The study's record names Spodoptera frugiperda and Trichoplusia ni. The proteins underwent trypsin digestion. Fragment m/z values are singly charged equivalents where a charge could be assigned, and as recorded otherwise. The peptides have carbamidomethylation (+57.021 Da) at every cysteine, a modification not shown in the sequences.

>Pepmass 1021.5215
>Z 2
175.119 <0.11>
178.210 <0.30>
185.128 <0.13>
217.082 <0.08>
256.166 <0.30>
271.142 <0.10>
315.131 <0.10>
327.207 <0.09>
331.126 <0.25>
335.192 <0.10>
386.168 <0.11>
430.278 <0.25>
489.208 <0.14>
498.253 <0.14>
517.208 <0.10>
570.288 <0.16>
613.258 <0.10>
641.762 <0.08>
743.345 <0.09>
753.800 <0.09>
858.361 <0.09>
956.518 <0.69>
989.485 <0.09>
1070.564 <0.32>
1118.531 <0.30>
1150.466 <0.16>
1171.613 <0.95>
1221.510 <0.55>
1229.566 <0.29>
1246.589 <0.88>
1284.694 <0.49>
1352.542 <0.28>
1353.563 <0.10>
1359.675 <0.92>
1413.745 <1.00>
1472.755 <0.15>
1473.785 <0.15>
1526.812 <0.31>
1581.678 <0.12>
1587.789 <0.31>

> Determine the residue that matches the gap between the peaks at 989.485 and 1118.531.
Gap: 129.046 | Match: glutamate (E) | Residue mass: 129.043

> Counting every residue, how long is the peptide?
Its length is 19 residues.

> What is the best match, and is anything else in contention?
{"AIAAQDLLQEDETVDAALR": "confident"}

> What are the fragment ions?
175.119 = y1 | 185.128 = b2 | 256.166 = b3 | 271.142 = int. AAQ | 315.131 = int. AQD | 327.207 = b4 | 386.168 = int. AAQD | 430.278 = y4 | 570.288 = b6 | 989.485 = y9 | 1118.531 = y10 | 1229.566 = y11-NH3 | 1246.589 = y11 | 1359.675 = y12 | 1472.755 = y13 | 1587.789 = y14

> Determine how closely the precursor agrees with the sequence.
With a calculated m/z of 1021.5237, the error comes to -2.1 ppm.

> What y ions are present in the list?
y1, y4, y9, y10, y11, y12, y13 and y14.

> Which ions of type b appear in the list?
b2, b3, b4 and b6.